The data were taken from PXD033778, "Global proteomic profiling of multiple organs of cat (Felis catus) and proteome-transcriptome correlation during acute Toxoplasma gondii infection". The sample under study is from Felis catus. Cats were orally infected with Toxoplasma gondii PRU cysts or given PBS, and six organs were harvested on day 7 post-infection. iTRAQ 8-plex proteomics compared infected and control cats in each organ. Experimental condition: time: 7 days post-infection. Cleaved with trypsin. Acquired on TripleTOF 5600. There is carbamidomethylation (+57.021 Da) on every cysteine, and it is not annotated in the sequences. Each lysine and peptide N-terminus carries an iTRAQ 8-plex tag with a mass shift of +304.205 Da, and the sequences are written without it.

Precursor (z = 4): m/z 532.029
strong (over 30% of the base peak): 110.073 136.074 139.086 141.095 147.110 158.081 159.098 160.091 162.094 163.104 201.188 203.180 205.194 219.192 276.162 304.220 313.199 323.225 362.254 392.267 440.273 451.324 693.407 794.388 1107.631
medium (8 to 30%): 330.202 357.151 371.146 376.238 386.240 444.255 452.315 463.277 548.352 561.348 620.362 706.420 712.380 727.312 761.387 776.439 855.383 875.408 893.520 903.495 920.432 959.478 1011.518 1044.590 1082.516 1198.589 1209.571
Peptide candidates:
1. ASLSHSSHSSQSSSK, probability 0.90
PTMs: only the fixed ones
Matched intensity: 14%
Cleavages seen: 6 of 14
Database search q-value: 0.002
Organism: Felis catus
Measured neutral mass: 2124.087 Da
Stretches of unproven order: A1-S2, L3-S6, S7-S9, S10-S12
Annotated peaks: y1 (451.324), y3(2+) (313.199), b2 (463.277), b6(2+) (444.255), b9 (1198.589), b13(2+) (794.388), imm(H) (110.073)